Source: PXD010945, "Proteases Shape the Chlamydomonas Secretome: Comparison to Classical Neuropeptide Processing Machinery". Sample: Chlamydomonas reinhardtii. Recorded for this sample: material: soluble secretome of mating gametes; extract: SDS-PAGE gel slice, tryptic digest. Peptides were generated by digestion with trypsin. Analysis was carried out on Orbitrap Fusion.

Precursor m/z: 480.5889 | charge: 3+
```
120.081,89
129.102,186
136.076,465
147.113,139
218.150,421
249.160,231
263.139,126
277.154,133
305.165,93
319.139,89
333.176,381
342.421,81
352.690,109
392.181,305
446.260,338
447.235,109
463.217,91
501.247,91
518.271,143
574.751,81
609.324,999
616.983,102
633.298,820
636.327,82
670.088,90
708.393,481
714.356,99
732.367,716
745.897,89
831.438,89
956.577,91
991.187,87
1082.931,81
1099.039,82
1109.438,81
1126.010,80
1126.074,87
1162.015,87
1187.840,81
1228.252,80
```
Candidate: KNGFADVVYLDAK (prob. 0.99)
Formula: C66H102N16O20
Calculated mass: 1438.7456 Da
Share of listed intensity explained: 82%
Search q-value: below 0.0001
Protein match: Branched-chain-amino-acid aminotransferase (CHLRE_05g245900v5, A0A2K3DS60)
Protein positions: 258-270
Protein's organism: Chlamydomonas reinhardtii
Neutral mass: 1438.745 Da
Order not shown by the fragments: K1-F4
Annotation: 147.113 -> y1; 218.150 -> y2; 333.176 -> y3; 446.260 -> y4; 609.324 -> y5; 305.165 -> y5^2; 708.393 -> y6; 447.235 -> b4; 518.271 -> b5; 633.298 -> b6; 732.367 -> b7; 831.438 -> b8; 129.102 -> y1-18; 501.247 -> b5-17; 714.356 -> b7-18; 249.160 -> int YL-28; 263.139 -> int VY; 277.154 -> int YL; 319.139 -> int NGF; 392.181 -> int YLD; 463.217 -> int YLDA; 120.081 -> F immonium; 136.076 -> Y immonium